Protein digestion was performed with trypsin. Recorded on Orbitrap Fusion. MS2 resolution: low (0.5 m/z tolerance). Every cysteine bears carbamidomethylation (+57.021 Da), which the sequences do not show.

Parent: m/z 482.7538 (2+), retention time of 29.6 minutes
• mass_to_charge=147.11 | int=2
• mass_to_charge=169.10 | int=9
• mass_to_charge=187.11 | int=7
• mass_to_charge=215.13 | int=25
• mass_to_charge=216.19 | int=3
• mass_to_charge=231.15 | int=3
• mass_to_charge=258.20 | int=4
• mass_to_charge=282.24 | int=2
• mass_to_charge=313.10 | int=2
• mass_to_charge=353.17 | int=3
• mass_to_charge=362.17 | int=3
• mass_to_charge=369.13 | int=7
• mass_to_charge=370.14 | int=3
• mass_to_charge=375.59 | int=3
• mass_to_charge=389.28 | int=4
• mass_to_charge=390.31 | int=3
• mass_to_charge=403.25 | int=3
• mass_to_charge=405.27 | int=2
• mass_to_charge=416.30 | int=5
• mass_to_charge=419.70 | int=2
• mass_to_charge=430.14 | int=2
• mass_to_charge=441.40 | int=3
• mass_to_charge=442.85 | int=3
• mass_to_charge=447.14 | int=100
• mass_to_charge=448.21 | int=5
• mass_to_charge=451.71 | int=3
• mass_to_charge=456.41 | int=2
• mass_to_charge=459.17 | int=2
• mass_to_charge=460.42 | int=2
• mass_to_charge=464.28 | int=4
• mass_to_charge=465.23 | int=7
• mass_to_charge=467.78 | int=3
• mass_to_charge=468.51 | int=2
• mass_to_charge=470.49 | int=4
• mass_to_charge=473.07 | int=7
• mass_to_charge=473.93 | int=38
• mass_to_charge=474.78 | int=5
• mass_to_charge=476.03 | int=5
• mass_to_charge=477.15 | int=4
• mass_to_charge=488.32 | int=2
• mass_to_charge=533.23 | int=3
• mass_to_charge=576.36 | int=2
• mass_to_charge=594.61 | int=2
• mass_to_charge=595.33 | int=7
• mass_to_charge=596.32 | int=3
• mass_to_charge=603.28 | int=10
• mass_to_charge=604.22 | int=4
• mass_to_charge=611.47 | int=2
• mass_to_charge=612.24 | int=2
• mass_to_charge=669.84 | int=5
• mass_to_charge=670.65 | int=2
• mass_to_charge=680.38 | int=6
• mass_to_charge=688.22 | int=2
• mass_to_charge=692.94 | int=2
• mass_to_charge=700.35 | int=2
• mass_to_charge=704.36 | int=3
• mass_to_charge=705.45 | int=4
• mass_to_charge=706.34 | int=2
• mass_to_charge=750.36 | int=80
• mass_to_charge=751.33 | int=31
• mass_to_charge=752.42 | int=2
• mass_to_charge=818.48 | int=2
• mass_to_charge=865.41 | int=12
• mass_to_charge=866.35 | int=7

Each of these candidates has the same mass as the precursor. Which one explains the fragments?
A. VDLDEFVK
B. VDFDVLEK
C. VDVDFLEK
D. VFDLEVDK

Option B. The number of matched b and y ions is 7 for A, 12 for B, 8 for C and 7 for D.

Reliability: high, 99%
Marked peaks: 147.11: y_1 | 187.11: a_2 | 215.13: b_2 | 258.20: y_2-H2O | 362.17: b_3 | 389.28: y_3 | 459.17: b_4-H2O | 473.93: p-H2O++ | 603.28: y_5 | 604.22: y_5 M+1 | 750.36: y_6 | 751.33: y_6 M+1 | 865.41: y_7 | 866.35: y_7 M+1